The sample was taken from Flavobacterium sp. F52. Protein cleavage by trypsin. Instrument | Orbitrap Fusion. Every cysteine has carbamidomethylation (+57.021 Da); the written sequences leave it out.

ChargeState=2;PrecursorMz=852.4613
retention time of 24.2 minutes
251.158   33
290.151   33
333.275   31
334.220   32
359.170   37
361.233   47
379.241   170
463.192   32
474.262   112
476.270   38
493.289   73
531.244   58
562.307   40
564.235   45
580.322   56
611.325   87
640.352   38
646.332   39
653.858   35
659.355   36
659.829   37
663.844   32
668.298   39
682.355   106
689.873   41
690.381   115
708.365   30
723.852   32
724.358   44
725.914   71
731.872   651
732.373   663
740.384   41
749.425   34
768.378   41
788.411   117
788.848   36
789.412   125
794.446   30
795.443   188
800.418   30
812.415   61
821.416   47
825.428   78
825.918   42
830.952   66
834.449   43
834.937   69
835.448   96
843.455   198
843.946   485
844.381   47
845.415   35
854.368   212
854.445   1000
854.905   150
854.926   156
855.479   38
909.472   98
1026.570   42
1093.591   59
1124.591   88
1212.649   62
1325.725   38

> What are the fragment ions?
| m/z | ion |
|---|---|
| 290.151 | y2 |
| 474.262 | y4 |
| 611.325 | y5 |
| 682.355 | y6 |
| 795.443 | y7 |
| 1124.591 | y10 |
| 731.872 | y13^2+ |
| 788.411 | y14^2+ |
| 379.241 | b3 |
| 493.289 | b4 |
| 580.322 | b5 |
| 794.446 | b7 |
| 909.472 | b8 |
| 1093.591 | b10 |
| 361.233 | b3-H2O |
| 476.270 | b4-NH3 |
| 562.307 | b5-H2O |
| 1212.649 | b11-H2O |
| 843.455 | precursor-H2O^2+ |
| 843.946 | precursor-NH3^2+ |
| 732.373 | y13^2+ 13C |

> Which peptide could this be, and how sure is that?
KLHNSTLDLAHALDR - very high

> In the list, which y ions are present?
y2, y4, y5, y6, y7, y10, y13 and y14.

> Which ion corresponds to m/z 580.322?
That peak, m/z 580.322, is b5: the first 5 residues (KLHNS), charge 1+.